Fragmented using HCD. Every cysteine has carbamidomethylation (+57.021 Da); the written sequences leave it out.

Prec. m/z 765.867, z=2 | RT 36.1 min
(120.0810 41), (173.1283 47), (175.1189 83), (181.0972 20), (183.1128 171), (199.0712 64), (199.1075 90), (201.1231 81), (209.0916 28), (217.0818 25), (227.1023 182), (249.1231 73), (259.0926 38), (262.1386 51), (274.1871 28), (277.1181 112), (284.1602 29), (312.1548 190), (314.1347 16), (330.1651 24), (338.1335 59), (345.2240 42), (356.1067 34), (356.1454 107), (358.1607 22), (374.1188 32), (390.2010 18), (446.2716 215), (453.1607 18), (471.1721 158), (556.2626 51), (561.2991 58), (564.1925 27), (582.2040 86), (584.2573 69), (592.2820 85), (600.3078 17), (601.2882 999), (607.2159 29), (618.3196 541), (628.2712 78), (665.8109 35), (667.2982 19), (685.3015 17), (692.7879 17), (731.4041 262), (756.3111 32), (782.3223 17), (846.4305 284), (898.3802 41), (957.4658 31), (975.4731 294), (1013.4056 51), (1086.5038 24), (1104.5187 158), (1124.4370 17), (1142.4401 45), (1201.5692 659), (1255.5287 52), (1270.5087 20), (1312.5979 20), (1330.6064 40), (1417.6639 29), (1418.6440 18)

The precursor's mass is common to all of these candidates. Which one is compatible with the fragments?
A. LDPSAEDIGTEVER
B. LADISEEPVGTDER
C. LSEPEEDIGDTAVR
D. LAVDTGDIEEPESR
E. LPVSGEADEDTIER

Chosen: C (LSEPEEDIGDTAVR). Counting the matched b and y ions gives 2 for A, 2 for B, 18 for C, 2 for D and 2 for E.

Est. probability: 99%
Peaks accounted for:
- y11(2+), 601.2882
- y11, 1201.5692
- y6, 618.3196
- y9, 975.4731
- y8, 846.4305
- y7, 731.4041
- y4, 446.2716
- b3-H2O, 312.1548
- internal EP, 227.1023
- b2-H2O, 183.1128
- internal PEED, 471.1721
- y10, 1104.5187
- internal EPE, 356.1454
- internal EP-CO, 199.1075
- y11-H2O(2+), 592.2820
- y1, 175.1189
- b2, 201.1231
- internal PEEDI, 584.2573
- internal SE-H2O, 199.0712
- internal EPE-H2O, 338.1335
- y5, 561.2991
- b5, 556.2626
- a2, 173.1283
- y3, 345.2240
- y12, 1330.6064
- internal EE, 259.0926
- y12(2+), 665.8109
- internal EED-H2O, 356.1067
- internal EED, 374.1188
- y9-H2O, 957.4658
- internal EP-H2O, 209.0916
- y2, 274.1871
- internal SE, 217.0818
- b3, 330.1651
- y10-H2O, 1086.5038
- internal EDI, 358.1607
- y12-H2O, 1312.5979
- b6-H2O, 667.2982
- b6, 685.3015
- b7-H2O, 782.3223
- y6-H2O, 600.3078
- internal SEP, 314.1347